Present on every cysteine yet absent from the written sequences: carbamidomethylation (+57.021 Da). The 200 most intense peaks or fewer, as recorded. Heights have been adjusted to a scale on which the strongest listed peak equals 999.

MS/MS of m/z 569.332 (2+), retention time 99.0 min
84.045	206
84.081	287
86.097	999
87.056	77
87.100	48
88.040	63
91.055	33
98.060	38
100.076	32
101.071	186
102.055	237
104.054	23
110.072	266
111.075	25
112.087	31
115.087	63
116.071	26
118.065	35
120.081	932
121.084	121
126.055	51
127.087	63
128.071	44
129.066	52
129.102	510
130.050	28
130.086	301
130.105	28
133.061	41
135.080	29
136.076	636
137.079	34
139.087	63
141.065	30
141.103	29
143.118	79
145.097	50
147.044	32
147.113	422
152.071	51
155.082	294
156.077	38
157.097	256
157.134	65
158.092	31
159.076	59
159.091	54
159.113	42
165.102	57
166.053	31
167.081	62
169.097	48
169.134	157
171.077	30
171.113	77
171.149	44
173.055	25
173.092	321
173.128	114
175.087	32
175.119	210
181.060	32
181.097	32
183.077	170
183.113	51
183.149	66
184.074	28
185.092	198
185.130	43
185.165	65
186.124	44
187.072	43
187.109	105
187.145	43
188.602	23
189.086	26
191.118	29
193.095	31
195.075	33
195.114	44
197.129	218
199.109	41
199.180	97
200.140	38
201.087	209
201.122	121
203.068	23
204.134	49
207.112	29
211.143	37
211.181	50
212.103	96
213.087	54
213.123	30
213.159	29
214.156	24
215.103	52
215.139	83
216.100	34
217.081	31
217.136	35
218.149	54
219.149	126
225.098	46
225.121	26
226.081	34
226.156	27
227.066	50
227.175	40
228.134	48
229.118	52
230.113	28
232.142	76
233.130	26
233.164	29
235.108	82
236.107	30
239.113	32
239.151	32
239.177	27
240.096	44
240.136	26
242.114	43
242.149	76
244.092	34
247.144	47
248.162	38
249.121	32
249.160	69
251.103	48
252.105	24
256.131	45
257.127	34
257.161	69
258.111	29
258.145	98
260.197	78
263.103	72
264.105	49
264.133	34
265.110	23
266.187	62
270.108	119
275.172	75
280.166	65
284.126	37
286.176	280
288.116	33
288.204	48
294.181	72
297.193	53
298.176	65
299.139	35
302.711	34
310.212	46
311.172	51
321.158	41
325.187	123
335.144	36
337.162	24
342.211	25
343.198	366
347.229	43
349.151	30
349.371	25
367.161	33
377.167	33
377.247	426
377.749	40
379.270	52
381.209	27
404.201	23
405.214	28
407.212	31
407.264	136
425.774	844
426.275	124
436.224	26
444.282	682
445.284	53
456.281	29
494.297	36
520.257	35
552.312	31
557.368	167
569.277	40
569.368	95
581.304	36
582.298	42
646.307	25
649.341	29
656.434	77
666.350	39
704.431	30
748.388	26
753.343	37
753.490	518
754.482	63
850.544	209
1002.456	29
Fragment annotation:
- y1 +K, 147.11
- y2 +L, 260.20
- y3 +S, 347.23
- y4 +P, 444.28
- y5 +I, 557.37
- y6 +V, 656.43
- y7 +P, 753.49
- y7 2+, 377.25
- y8 +P, 850.54
- y8 2+, 425.77
- b2 +EA, 201.09
- b3 +S, 288.12
- y1-H2O, 129.10
- y1-NH3, 130.09
- y4-H2O, 426.28
- b2-H2O, 183.08
- b3-H2O, 270.11
- b4-H2O, 367.16
- a1, 102.06
- a2, 173.09
- internal-ASP, 256.13
- internal-IPS-H2O, 280.17
- internal-PPV, 294.18
- internal-IPS, 298.18
- internal-PVI, 310.21
- internal-PPVI, 407.26
- internal-PVIPS, 494.30
- Imm-E-H2O, 84.05
- Imm-K-NH3, 84.08
- Imm-L/I, 86.10
- Imm-L/I M+1, 87.10
- y1-H2O M+1, 130.11
- y7 2+ M+1, 377.75
- y4 M+1, 445.28
Likeliest peptide: EASPPVIPSLK (0.99)
Modified residues: none
Species: Caenorhabditis elegans
Neutral mass: 1136.649 Da

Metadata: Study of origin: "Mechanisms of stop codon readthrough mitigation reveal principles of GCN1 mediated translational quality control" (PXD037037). Species in the dataset: Caenorhabditis elegans and Homo sapiens. The enzyme used for digestion was trypsin. Spectra from Q Exactive HF, fragmentation method HCD.